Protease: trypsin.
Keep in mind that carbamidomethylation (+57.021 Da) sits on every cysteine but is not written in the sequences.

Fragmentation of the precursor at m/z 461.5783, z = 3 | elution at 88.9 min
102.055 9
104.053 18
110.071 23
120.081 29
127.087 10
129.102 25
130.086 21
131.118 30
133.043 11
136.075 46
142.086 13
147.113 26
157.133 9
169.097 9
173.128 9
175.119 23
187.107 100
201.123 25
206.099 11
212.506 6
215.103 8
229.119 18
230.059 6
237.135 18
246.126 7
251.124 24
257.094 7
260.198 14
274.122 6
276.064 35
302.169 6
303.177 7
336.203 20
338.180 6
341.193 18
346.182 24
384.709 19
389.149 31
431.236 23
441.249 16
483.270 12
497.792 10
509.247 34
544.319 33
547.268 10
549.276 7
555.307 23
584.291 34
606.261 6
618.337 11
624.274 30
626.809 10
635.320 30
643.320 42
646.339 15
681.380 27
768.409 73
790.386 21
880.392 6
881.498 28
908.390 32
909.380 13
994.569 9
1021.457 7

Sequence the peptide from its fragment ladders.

A neutral mass of 1381.713 Da follows from the precursor at m/z 461.5783 with charge 3+.

For the y series, read from the C-terminus and start from water plus a proton (19.018):
y1 175.119: +156.101 = R
y2 303.177: +128.058 = Q
y3 431.236: +128.059 = Q
y4 544.319: +113.083 = L/I
y5 681.380: +137.061 = H
y6 768.409: +87.029 = S
y7 881.498: +113.089 = L/I
y8 994.569: +113.071 = L/I
Final y -> MH+: 388.15 = an unassigned stretch

b ions: N-terminus first, starting mass one proton (1.007):
b2 274.122: +273.115 = possibly C(+57.02) + L/I, or S + W (order not shown)
b3 389.149: +115.027 = D

Partial sequence: [273.115 Da]DLLSHLQQR. Mass does not tell L from I, so L stands for either.

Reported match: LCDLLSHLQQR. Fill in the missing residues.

The gap of 273.115 is LC[Carbamidomethyl], calculated 273.115.
Peptide mass: 1381.714 Da (calculated).

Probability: 99%
Annotation:
  768.41 y6
  544.32 y4
  389.15 b3
  635.32 y10++
  881.50 y7
  681.38 y5
  175.12 y1
  555.31 y9++
  110.07 imm. H
  431.24 y3
  384.71 y6++
  341.19 y5++
  441.25 y7++
  133.04 imm. C(cam)
  497.79 y8++
  626.81 y10-NH3++
  994.57 y8
  246.13 a2
  303.18 y2
  274.12 b2
  338.18 LSH internal